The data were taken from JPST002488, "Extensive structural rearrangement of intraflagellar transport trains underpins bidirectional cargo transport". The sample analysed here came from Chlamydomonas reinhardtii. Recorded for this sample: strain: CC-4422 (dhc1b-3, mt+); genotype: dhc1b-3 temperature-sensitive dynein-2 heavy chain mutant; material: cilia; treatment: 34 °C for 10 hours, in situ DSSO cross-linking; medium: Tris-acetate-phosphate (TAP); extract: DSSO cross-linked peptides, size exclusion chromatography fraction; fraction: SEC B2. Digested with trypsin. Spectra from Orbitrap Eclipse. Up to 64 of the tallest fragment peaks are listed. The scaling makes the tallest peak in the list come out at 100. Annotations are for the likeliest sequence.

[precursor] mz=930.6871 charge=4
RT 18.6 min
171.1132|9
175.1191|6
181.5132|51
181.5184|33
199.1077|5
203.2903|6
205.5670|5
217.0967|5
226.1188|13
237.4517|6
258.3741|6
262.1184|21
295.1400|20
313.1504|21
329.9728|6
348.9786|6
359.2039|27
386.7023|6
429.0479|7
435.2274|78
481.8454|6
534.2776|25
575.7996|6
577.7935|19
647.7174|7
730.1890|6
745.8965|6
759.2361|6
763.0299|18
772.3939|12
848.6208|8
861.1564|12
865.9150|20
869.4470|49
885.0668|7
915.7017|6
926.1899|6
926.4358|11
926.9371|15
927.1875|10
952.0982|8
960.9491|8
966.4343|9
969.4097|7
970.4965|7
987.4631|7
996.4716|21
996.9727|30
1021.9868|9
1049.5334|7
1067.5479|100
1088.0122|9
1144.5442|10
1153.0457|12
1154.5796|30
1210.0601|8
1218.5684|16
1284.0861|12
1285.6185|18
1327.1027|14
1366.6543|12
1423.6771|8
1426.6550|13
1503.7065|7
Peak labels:
mz,ion
171.1132,internal-LG
175.1191,y1
199.1077,internal-PT
226.1188,internal-QP
262.1184,b2
295.1400,internal-PQS-H2O
313.1504,internal-PQS
359.2039,y3
386.7023,y8^2
435.2274,y9^2
534.2776,y11^2
577.7935,y12^2
772.3939,y8
869.4470,y9
926.1899,p-H2O^4
926.4358,p-NH3^4
926.9371,y19-H2O^2
960.9491,b21^2
970.4965,y10
987.4631,b22-H2O^2
996.4716,b22^2
996.9727,b22^2 13C
1049.5334,y11-H2O
1067.5479,y11
1154.5796,y12
1285.6185,y13
1327.1027,b28^2
1366.6543,b13
1423.6771,b14
Best hit: FNPGYQPHGASPLGPGGGGTAAPQSMMSPTPPSSAAPSR
Match confidence: fairly high, 90%
Other candidates: n/a
Elemental formula: C160H243N47O52S2
Calculated monoisotopic mass: 3718.7257 Da
Mass error: -1.7 ppm
Explained intensity: 62%
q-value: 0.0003
Protein match: UspA domain-containing protein (CHLRE_10g449700v5, A0A2K3DB40)
Position in protein: 1067-1105
Neutral mass: 3718.719 Da